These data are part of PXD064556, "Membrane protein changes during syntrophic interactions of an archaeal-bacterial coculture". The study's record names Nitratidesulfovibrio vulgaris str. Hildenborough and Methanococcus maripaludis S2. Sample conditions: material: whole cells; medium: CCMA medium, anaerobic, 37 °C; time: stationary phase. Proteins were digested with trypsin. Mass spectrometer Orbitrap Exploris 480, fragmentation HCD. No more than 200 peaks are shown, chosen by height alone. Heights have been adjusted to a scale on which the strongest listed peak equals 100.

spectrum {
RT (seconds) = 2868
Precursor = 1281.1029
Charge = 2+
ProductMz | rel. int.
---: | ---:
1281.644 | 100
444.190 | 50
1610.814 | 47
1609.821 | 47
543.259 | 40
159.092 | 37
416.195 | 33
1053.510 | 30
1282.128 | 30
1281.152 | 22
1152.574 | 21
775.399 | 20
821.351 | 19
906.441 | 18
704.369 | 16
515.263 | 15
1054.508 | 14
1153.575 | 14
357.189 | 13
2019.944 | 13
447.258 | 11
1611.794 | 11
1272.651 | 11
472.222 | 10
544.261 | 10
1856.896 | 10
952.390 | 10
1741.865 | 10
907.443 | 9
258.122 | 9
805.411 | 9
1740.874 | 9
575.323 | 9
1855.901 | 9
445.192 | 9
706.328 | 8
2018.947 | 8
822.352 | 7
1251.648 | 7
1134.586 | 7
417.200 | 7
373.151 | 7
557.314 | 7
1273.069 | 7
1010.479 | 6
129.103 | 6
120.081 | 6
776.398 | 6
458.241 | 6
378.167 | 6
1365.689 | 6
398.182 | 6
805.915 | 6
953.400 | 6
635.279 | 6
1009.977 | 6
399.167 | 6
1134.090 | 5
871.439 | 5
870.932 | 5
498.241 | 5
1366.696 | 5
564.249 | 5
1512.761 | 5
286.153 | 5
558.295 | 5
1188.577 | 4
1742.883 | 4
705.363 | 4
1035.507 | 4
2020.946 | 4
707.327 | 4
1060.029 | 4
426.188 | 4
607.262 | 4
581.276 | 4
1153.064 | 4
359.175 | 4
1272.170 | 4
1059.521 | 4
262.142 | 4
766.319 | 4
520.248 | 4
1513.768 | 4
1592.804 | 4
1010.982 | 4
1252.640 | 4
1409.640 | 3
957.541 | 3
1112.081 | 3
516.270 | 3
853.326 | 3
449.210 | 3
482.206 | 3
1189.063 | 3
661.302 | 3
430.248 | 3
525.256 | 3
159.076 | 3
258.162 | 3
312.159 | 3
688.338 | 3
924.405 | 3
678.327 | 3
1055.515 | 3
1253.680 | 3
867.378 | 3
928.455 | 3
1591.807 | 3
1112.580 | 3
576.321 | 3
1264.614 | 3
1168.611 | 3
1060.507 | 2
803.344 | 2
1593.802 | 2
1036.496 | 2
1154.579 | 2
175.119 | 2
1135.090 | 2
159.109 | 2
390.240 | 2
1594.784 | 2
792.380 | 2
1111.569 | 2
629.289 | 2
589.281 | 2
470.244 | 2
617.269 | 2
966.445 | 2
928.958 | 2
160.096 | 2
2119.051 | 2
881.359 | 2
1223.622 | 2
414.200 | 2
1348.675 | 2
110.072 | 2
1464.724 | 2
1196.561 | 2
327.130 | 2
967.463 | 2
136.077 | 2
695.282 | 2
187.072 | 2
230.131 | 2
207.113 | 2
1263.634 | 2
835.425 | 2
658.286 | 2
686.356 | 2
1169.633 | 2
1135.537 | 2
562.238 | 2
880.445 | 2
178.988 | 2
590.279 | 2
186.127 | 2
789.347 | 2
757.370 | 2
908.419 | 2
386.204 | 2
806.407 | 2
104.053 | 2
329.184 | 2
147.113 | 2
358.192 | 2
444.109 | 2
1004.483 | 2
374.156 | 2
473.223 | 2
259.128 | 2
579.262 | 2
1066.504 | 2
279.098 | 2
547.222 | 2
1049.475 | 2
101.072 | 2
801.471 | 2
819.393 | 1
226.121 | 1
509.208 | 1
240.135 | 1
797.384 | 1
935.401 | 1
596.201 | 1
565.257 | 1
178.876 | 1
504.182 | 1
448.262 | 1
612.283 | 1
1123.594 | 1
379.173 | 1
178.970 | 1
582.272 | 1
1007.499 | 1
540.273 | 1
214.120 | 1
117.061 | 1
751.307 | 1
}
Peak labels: 147.113 = y1; 262.142 = y2; 390.240 = y3; 447.258 = y4; 575.323 = y5; 704.369 = y6; 775.399 = y7; 906.441 = y8; 1053.510 = y9; 1152.574 = y10; 1251.648 = y11; 1365.689 = y12; 1512.761 = y13; 1609.821 = y14; 805.411 = y14^2; 1740.874 = y15; 870.932 = y15^2; 1855.901 = y16; 928.455 = y16^2; 2018.947 = y17; 1009.977 = y17^2; 1059.521 = y18^2; 187.072 = b2; 444.190 = b4; 543.259 = b5; 706.328 = b6; 821.351 = b7; 952.390 = b8; 1409.640 = b12; 129.103 = y1-H2O; 557.314 = y5-H2O; 558.295 = y5-NH3; 686.356 = y6-H2O; 1035.507 = y9-H2O; 1036.496 = y9-NH3; 1135.537 = y10-NH3; 1348.675 = y12-NH3; 1591.807 = y14-H2O; 1592.804 = y14-NH3; 525.256 = b5-H2O; 803.344 = b7-H2O; 159.076 = a2; 416.195 = a4; 515.263 = a5; 678.327 = a6; 186.127 = int. GK; 214.120 = int. NV; 279.098 = int. YD; 359.175 = int. PFN; 373.151 = int. DAW; 378.167 = int. VYD; 458.241 = int. PFNV; 472.222 = int. DAWV; 509.208 = int. VYDM; 564.249 = int. WVYD; 101.072 = immonium Q; 104.053 = immonium M; 120.081 = immonium F; 136.077 = immonium Y; 159.092 = immonium W; 160.096 = immonium W iso1; 374.156 = int. DAW iso1; 379.173 = int. VYD iso1; 417.200 = a4 iso1; 445.192 = b4 iso1; 448.262 = y4 iso1; 473.223 = int. DAWV iso1; 516.270 = a5 iso1; 544.261 = b5 iso1; 565.257 = int. WVYD iso1; 576.321 = y5 iso1; 707.327 = b6 iso1; 776.398 = y7 iso1; 805.915 = y14^2 iso1; 822.352 = b7 iso1; 871.439 = y15^2 iso1; 907.443 = y8 iso1; 928.958 = y16^2 iso1; 953.400 = b8 iso1; 1010.479 = y17^2 iso1; 1010.982 = y17^2 iso2; 1054.508 = y9 iso1; 1055.515 = y9 iso2; 1060.029 = y18^2 iso1; 1153.575 = y10 iso1; 1154.579 = y10 iso2; 1366.696 = y12 iso1; 1513.768 = y13 iso1; 1593.802 = y14-NH3 iso1; 1610.814 = y14 iso1; 1741.865 = y15 iso1; 1742.883 = y15 iso2; 1856.896 = y16 iso1; 2019.944 = y17 iso1; 2020.946 = y17 iso2
Candidate: ADAWVYDMPFNVVFMAEQGKDK
ID confidence: 0.98
Formula: C117H169N27O34S2; Theoretical neutral mass: 2560.1767 Da; Error: +5.7 ppm; Matched intensity: 64%; Bonds covered: 19 of 21; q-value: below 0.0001; Measured neutral mass: 2560.191 Da